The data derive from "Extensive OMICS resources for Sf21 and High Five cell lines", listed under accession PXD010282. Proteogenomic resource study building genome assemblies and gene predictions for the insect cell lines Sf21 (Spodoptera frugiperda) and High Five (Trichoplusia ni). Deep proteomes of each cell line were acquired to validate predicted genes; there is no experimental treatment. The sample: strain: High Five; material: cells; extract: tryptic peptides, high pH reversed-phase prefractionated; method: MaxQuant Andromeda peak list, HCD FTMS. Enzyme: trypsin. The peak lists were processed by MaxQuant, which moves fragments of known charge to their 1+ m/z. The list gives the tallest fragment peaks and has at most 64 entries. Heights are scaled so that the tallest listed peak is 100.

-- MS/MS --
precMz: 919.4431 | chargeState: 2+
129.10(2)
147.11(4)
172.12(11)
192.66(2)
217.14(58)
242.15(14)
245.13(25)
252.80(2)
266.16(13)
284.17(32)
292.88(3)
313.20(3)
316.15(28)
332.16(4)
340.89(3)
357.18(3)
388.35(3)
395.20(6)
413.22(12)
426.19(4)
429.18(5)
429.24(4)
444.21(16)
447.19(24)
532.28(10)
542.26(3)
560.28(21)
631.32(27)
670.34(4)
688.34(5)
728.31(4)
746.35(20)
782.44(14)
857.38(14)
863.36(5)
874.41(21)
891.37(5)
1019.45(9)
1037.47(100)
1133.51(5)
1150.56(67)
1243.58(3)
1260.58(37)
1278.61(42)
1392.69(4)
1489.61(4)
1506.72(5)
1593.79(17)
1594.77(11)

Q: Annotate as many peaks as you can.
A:
147.11,y1
284.17,y2
413.22,y3
631.32,y5
746.35,y6
874.41,y7
1037.47,y8
1150.56,y9
1506.72,y12
245.13,b2
332.16,b3
447.19,b4
560.28,b5
688.34,b6
1278.61,b11
129.10,y1-18
266.16,y2-18
395.20,y3-18
857.38,y7-17
1019.45,y8-18
429.18,b4-18
542.26,b5-18
1260.58,b11-18
217.14,a2
532.28,a5
242.15,internal LQ
316.15,internal LSD
357.18,internal DLQ
429.24,internal LSDL
444.21,internal SDLQ

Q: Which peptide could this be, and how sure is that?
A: MLSDLQIYQDAFEHK
Reliability: 99%

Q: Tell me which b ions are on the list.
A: b2, b3, b4, b5, b6 and b11.

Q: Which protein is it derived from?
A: Cullin-4A (LOC118273587, A0A9R0DXA0, Spodoptera frugiperda), residues 254 to 268 (not unique: other genes encoding it, 1).